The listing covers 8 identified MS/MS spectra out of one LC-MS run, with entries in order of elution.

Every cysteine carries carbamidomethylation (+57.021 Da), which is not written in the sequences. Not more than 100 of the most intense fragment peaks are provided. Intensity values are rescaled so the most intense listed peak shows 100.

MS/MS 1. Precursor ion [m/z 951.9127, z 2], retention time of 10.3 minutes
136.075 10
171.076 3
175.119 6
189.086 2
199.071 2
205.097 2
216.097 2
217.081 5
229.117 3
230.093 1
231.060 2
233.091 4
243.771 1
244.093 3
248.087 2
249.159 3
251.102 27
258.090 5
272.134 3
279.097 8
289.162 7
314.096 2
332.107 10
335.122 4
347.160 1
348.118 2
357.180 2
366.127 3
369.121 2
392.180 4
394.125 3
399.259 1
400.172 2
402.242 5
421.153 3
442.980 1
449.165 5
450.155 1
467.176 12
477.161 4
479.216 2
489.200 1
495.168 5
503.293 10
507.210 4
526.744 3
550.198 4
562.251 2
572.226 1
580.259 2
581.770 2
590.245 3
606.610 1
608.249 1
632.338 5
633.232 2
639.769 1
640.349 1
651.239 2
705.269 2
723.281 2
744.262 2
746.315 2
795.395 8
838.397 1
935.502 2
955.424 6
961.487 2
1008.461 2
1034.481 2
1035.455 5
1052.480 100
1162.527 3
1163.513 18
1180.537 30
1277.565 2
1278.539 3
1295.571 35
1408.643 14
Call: TDDYLDQPCYETINR (firm)
Theoretical neutral mass: 1901.8102 Da; Backbone bonds with an ion: 13 of 14; Observed mass: 1901.811 Da
Ion assignments: 136.075 imm Y, 175.119 y(1), 189.086 a(2), 199.071 b(2)-H2O, 216.097 internal-DQ-CO, 217.081 b(2), 229.117 internal-LD, 230.093 internal-PC-CO, 231.060 internal-DD, 244.093 internal-DQ, 251.102 internal-DY-CO, 258.090 internal-PC, 272.134 y(2)-NH3, 279.097 internal-DY, 289.162 y(2), 314.096 b(3)-H2O, 332.107 b(3), 392.180 internal-DYL, 394.125 internal-DDY, 402.242 y(3), 421.153 internal-PCY, 467.176 a(4), 477.161 b(4)-H2O, 495.168 b(4), 503.293 y(4), 507.210 internal-DDYL, 526.744 y(8)++, 550.198 internal-PCYE, 580.259 a(5), 581.770 y(9)-H2O++, 590.245 b(5)-H2O, 608.249 b(5), 632.338 y(5), 639.769 y(10)-NH3++, 651.239 internal-PCYET, 705.269 b(6)-H2O, 723.281 b(6), 795.395 y(6), 955.424 y(7), 1034.481 y(8)-H2O, 1035.455 y(8)-NH3, 1052.480 y(8), 1162.527 y(9)-H2O, 1163.513 y(9)-NH3, 1180.537 y(9), 1277.565 y(10)-H2O, 1278.539 y(10)-NH3, 1295.571 y(10), 1408.643 y(11)

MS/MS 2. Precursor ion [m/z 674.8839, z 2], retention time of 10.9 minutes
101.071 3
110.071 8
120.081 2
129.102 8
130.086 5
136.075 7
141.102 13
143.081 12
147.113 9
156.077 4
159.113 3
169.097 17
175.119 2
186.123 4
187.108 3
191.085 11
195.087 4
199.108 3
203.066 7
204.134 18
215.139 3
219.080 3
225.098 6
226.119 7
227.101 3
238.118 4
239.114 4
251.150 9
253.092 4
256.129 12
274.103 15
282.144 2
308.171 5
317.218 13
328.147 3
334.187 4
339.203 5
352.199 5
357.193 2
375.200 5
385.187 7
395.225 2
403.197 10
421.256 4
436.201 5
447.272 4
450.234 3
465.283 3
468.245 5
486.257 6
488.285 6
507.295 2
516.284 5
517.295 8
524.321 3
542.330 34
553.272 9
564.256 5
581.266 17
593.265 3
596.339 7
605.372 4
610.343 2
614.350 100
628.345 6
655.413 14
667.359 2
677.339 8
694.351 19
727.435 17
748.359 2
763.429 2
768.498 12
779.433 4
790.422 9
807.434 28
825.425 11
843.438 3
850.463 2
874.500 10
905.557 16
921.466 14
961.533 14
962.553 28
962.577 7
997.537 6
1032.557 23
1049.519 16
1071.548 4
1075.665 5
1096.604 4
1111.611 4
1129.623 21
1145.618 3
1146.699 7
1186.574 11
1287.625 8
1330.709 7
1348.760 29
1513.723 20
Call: SDALGHILPQLGK (firm)
Theoretical neutral mass: 1347.7510 Da; Backbone bonds with an ion: 10 of 12; Observed mass: 1347.753 Da
Ion assignments: 101.071 imm Q, 110.071 imm H, 129.102 y(1)-H2O, 130.086 y(1)-NH3, 147.113 y(1), 186.123 y(2)-H2O, 187.108 y(2)-NH3, 203.066 b(2), 204.134 y(2), 274.103 b(3), 308.171 internal-LGH, 317.218 y(3), 339.203 internal-LPQ, 421.256 internal-LGHI, 542.330 y(5), 553.272 a(6), 581.266 b(6), 655.413 y(6), 694.351 b(7), 768.498 y(7), 807.434 b(8), 905.557 y(8), 962.577 y(9), 1075.665 y(10), 1146.699 y(11), 1348.760 precursor

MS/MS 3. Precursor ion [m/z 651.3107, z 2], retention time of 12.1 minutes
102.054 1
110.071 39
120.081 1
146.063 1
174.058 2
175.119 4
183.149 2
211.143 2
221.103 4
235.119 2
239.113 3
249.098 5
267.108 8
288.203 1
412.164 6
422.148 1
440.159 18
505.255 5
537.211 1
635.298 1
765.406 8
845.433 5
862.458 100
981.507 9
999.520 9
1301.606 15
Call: (+42.01)-MEHPLFGCLR (firm)
Theoretical neutral mass: 1300.6056 Da; Backbone bonds with an ion: 7 of 9; Observed mass: 1300.607 Da
Ion assignments: 102.054 imm E, 110.071 imm H, 120.081 imm F, 146.063 a(1), 174.058 b(1), 175.119 y(1), 183.149 internal-PL-CO, 211.143 internal-PL, 235.119 internal-HP, 239.113 internal-EH-CO, 249.098 internal-EH-H2O, 267.108 internal-EH, 288.203 y(2), 412.164 a(3), 422.148 b(3)-H2O, 440.159 b(3), 505.255 y(4), 537.211 b(4), 635.298 y(5)-NH3, 765.406 y(6), 845.433 y(7)-NH3, 862.458 y(7), 999.520 y(8), 1301.606 precursor

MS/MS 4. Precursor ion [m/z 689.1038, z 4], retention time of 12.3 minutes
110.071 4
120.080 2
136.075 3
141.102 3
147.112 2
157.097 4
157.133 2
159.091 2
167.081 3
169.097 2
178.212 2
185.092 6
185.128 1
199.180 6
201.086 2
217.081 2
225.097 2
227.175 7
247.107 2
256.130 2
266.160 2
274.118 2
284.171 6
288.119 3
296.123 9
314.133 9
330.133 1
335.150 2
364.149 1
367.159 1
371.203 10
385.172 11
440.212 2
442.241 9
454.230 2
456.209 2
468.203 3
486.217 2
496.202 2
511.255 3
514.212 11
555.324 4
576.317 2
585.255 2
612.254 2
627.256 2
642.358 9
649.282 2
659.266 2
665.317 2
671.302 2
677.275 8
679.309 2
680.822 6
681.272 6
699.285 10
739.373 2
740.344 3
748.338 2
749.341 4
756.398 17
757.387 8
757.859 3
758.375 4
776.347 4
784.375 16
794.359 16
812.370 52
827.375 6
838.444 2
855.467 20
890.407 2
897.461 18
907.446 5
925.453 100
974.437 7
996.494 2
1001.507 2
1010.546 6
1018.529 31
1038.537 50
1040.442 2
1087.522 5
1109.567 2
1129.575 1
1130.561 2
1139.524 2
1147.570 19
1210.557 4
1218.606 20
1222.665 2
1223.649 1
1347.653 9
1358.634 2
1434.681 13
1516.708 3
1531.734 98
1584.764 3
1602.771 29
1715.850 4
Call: IGCHGSSLLILAPSEAEYVNSLASHK (firm)
Theoretical neutral mass: 2752.3854 Da; Backbone bonds with an ion: 21 of 25; Observed mass: 2752.386 Da
Ion assignments: 110.071 imm H, 136.075 imm Y, 141.102 internal-AP-CO, 147.112 y(1), 157.097 internal-PS-CO, 157.133 internal-LA-CO, 167.081 internal-PS-H2O, 169.097 internal-AP, 185.092 internal-PS, 185.128 internal-LA, 199.180 internal-LL-CO, 201.086 internal-EA, 217.081 internal-SE, 225.097 internal-SH, 227.175 internal-LL, 256.130 internal-APS, 266.160 y(2)-H2O, 284.171 y(2), 288.119 internal-SEA, 296.123 internal-PSE-H2O, 314.133 internal-PSE, 364.149 internal-AEY, 371.203 y(3), 385.172 internal-APSE, 442.241 y(4), 454.230 b(9)-H2O++, 468.203 b(4), 511.255 y(14)+++, 514.212 internal-PSEAE, 555.324 y(5), 576.317 b(11)++, 612.254 b(6), 642.358 y(6), 665.317 y(12)-H2O++, 677.275 internal-PSEAEY, 681.272 b(7)-H2O, 699.285 b(7), 739.373 y(7)-NH3, 756.398 y(7), 757.859 y(14)-NH3++, 784.375 a(8), 794.359 b(8)-H2O, 812.370 b(8), 838.444 y(8)-NH3, 855.467 y(8), 897.461 a(9), 907.446 b(9)-H2O, 925.453 b(9), 1001.507 y(9)-NH3, 1010.546 a(10), 1018.529 y(9), 1038.537 b(10), 1147.570 y(10), 1218.606 y(11), 1222.665 b(12), 1347.653 y(12), 1434.681 y(13), 1531.734 y(14), 1584.764 y(15)-H2O, 1602.771 y(15), 1715.850 y(16)

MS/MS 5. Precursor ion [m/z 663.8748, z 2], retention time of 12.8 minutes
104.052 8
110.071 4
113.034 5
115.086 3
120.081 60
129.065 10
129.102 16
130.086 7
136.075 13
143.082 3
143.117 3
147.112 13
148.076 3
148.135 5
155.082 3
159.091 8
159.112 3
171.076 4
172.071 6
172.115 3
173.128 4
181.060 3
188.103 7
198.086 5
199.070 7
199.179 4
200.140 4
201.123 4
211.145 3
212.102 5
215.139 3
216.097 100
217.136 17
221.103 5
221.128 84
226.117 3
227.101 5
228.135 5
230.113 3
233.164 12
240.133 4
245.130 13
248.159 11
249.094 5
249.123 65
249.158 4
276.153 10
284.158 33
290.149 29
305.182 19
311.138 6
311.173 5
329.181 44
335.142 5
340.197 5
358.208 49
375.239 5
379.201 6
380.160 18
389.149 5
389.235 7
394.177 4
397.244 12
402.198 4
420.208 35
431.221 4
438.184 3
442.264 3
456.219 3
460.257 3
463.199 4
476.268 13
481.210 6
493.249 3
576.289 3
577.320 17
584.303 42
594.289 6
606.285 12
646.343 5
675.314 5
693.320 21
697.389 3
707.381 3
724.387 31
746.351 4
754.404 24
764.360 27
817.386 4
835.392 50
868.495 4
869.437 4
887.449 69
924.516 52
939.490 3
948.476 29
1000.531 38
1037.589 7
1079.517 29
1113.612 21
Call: AAFIGIGLPEPNK (firm)
Theoretical neutral mass: 1325.7343 Da; Backbone bonds with an ion: 9 of 12; Observed mass: 1325.735 Da
Ion assignments: 115.086 a(2), 120.081 imm F, 129.102 y(1)-H2O, 130.086 y(1)-NH3, 143.082 b(2), 147.112 y(1), 228.135 internal-GIG, 290.149 b(3), 340.197 y(6)-H2O++, 358.208 y(3), 460.257 b(5), 584.303 y(5), 697.389 y(6), 754.404 y(7), 924.516 y(9), 1037.589 y(10)

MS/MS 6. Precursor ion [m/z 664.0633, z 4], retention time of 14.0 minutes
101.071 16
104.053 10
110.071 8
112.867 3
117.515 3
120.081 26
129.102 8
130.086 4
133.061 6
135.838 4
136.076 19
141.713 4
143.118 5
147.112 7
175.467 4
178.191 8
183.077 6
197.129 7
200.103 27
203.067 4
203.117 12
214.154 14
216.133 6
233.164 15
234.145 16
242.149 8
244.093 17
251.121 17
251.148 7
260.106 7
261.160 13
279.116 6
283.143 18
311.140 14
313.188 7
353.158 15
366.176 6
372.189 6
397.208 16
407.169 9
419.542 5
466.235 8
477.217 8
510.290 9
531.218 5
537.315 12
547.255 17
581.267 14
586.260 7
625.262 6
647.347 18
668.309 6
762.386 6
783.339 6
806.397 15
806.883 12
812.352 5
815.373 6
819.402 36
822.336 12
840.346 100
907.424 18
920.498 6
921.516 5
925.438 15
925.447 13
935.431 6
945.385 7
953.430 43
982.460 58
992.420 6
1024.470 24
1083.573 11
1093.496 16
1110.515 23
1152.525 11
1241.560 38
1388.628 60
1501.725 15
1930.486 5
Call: SQHLDSDGLAQIFMQYGDHLYSK (firm)
Theoretical neutral mass: 2652.2279 Da; Backbone bonds with an ion: 20 of 22; Observed mass: 2652.224 Da
Ion assignments: 101.071 imm Q, 104.053 imm M, 110.071 imm H, 120.081 imm F, 129.102 y(1)-H2O, 130.086 y(1)-NH3, 136.076 imm Y, 147.112 y(1), 200.103 internal-AQ, 203.067 internal-DS, 214.154 internal-QI-CO, 216.133 y(2)-H2O, 233.164 internal-IF-CO, 234.145 y(2), 242.149 internal-QI, 251.121 internal-FM-CO, 251.148 internal-HL, 260.106 internal-MQ, 261.160 internal-IF, 279.116 internal-FM, 313.188 internal-LAQ, 353.158 b(3), 366.176 internal-HLD, 397.208 y(3), 466.235 b(4), 477.217 b(9)++, 510.290 y(4), 547.255 y(9)-NH3++, 581.267 b(5), 647.347 y(5), 668.309 b(6), 762.386 y(6), 783.339 b(7), 806.397 y(13)-H2O++, 806.883 y(13)-NH3++, 812.352 a(8), 819.402 y(7), 822.336 b(8)-H2O, 840.346 b(8), 925.438 a(9), 935.431 b(9)-H2O, 953.430 b(9), 982.460 y(8), 1024.470 b(10), 1093.496 y(9)-NH3, 1110.515 y(9), 1152.525 b(11), 1241.560 y(10), 1388.628 y(11), 1501.725 y(12)

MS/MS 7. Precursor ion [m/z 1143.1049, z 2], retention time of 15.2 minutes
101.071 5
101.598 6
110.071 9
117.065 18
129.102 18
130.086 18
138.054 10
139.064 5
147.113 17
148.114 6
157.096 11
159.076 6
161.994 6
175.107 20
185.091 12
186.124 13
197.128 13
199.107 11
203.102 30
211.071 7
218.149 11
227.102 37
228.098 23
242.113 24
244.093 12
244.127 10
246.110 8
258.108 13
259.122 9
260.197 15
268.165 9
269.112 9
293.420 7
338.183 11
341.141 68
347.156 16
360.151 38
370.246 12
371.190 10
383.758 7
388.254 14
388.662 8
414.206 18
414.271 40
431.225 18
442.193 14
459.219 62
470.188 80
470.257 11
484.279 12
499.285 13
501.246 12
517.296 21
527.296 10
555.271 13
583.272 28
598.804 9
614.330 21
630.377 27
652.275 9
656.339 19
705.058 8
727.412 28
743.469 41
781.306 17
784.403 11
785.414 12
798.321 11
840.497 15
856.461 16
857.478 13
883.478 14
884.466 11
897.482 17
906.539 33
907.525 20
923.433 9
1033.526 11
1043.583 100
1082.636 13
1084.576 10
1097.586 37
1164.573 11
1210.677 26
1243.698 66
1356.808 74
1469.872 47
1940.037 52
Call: TTGSPENEILTVHYLLEQIK (firm)
Theoretical neutral mass: 2284.1951 Da; Backbone bonds with an ion: 13 of 19; Observed mass: 2284.195 Da
Ion assignments: 101.071 imm Q, 110.071 imm H, 129.102 y(1)-H2O, 130.086 y(1)-NH3, 147.113 y(1), 175.107 a(2), 185.091 b(2)-H2O, 203.102 b(2), 228.098 internal-TGS-H2O, 242.113 b(3)-H2O, 246.110 internal-TGS, 260.197 y(2), 338.183 internal-TVH, 347.156 b(4), 370.246 y(3)-H2O, 371.190 internal-LEQ, 388.254 y(3), 470.188 internal-PENE, 470.257 internal-NEIL, 484.279 internal-LLEQ, 499.285 y(4)-H2O, 501.246 internal-TVHY, 517.296 y(4), 527.296 internal-HYLL, 583.272 internal-PENEI, 630.377 y(5), 743.469 y(6), 798.321 b(8)-H2O, 906.539 y(7), 1033.526 y(18)-NH3++, 1043.583 y(8), 1243.698 y(10), 1356.808 y(11), 1469.872 y(12)

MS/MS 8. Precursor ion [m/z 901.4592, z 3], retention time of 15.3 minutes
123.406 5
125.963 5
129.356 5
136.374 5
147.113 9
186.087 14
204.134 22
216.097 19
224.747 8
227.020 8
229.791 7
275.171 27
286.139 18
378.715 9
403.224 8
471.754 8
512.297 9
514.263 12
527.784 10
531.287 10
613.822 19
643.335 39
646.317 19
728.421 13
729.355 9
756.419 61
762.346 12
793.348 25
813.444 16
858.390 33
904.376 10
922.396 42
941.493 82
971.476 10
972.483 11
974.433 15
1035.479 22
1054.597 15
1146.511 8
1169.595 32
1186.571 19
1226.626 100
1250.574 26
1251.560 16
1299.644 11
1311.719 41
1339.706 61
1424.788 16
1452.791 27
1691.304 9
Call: RVQQMIGQIDGLISQLEM(+15.99)DQQAGK (firm)
Theoretical neutral mass: 2701.3527 Da; Backbone bonds with an ion: 19 of 23; Observed mass: 2701.356 Da
Ion assignments: 147.113 y(1), 186.087 internal-GQ, 204.134 y(2), 216.097 internal-SQ, 275.171 y(3), 286.139 internal-IDG, 378.715 b(6)++, 403.224 y(4), 512.297 b(4), 514.263 y(5)-NH3, 527.784 b(9)++, 531.287 y(5), 613.822 b(11)++, 643.335 b(5), 646.317 y(6), 728.421 a(6), 729.355 y(7)-CH4SO, 756.419 b(6), 793.348 y(7), 813.444 b(7), 858.390 y(8)-CH4SO, 904.376 y(8)-H2O, 922.396 y(8), 941.493 b(8), 971.476 y(9)-CH4SO, 972.483 y(9)-CH4SO 13C, 1035.479 y(9), 1054.597 b(9), 1146.511 y(10)-NH3, 1169.595 b(10), 1186.571 y(11)-CH4SO, 1226.626 b(11), 1250.574 y(11), 1311.719 a(12), 1339.706 b(12), 1452.791 b(13)

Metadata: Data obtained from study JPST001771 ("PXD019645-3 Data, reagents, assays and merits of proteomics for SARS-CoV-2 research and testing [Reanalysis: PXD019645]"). Digestion enzyme: trypsin. MS used: Orbitrap Fusion Lumos.